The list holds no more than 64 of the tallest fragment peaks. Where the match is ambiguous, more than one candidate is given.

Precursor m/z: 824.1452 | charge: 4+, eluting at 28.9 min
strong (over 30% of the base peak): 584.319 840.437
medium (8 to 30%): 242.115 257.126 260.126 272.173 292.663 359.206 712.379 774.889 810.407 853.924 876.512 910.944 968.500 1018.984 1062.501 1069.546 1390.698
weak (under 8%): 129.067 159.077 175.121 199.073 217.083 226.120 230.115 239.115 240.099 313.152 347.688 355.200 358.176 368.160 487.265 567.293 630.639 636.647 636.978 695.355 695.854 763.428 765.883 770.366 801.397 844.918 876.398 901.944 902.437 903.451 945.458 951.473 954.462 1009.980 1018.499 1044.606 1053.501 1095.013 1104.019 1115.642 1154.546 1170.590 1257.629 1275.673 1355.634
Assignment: SATLPHRLPAAC(cam)N(deam)GTASNSESTTQQQPQSPR [confident]
Modifications: carbamidomethylation on C12 and deamidation on N13 | Chemical formula: C133H217N45O51S | Monoisotopic mass: 3292.5491 Da | Precursor mass error: +0.8 ppm | Share of listed intensity explained: 93% | Protein match: Protein enabled (LOC113505047, A0A7E5WRE6) | Precursor neutral mass: 3292.552 Da | Residues whose order the peaks leave open: S1-A2, L4-R7, P9-A10, G14-T15
Labelled peaks:
175.121	y1
272.173	y2
359.206	y3
487.265	y4
584.319	y5
292.663	y5(2+)
712.379	y6
840.437	y7
968.500	y8
1069.546	y9
1170.590	y10
1257.629	y11
159.077	b2
260.126	b3
763.428	b7
876.512	b8
1044.606	b10
1115.642	b11
1275.673	b12
1390.698	b13
695.854	b13(2+)
774.889	b15(2+)
810.407	b16(2+)
853.924	b17(2+)
910.944	b18(2+)
954.462	b19(2+)
636.647	b19(3+)
1018.984	b20(2+)
1062.501	b21(2+)
1355.634	b26(2+)
567.293	y5-NH3
695.355	y6-NH3
347.688	y6-H2O(2+)
951.473	y8-NH3
242.115	b3-H2O
355.200	b4-H2O
765.883	b15-H2O(2+)
801.397	b16-H2O(2+)
844.918	b17-H2O(2+)
901.944	b18-H2O(2+)
902.437	b18-NH3(2+)
945.458	b19-H2O(2+)
1009.980	b20-H2O(2+)
1053.501	b21-H2O(2+)
1104.019	b22-H2O(2+)
1154.546	b23-H2O(2+)
199.073	int. SE-H2O
217.083	int. SE
226.120	int. QP
230.115	int. TQ
257.126	int. QQ
313.152	int. PQS
358.176	int. TQQ
636.978	b19(3+) iso1

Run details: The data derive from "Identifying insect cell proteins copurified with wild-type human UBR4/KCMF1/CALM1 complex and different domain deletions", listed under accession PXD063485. The origin of the sample is Trichoplusia ni. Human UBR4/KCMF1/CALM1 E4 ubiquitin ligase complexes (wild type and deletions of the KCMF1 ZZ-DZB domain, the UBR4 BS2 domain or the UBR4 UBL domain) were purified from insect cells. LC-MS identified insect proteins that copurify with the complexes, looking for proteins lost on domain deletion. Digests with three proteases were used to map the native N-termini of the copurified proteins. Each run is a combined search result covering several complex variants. Sample conditions: strain: High Five cells; material: purified recombinant human UBR4/KCMF1/CALM1 complex with copurified insect proteins; extract: HisTrap affinity and size-exclusion purification. Digestion protease: trypsin. Peptides were fragmented with HCD and the spectra were recorded on Orbitrap Exploris 480.